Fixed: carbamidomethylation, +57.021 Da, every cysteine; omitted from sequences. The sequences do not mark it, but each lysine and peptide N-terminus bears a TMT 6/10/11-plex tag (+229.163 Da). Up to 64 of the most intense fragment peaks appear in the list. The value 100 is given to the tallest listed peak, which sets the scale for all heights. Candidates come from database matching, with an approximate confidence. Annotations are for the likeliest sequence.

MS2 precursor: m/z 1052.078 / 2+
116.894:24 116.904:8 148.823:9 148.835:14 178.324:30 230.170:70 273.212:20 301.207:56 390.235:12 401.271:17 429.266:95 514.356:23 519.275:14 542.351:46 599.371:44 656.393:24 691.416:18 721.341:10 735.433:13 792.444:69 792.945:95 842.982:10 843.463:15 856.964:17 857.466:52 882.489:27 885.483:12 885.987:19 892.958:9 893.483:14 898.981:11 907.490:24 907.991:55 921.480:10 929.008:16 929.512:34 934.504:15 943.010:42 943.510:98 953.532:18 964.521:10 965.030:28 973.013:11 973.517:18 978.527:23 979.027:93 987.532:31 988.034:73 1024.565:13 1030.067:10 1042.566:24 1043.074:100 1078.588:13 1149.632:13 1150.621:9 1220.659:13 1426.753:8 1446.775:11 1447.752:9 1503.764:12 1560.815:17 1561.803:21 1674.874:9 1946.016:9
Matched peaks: none made
Shortlist: unassigned
Observed mass: 2102.141 Da

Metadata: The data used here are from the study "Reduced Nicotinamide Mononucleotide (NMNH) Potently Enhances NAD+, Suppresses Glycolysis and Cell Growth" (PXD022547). Material from Homo sapiens was analysed. Recorded for this sample: material: cultured cells. Protease used: trypsin. Instrument = Orbitrap Fusion Lumos; fragmentation = HCD.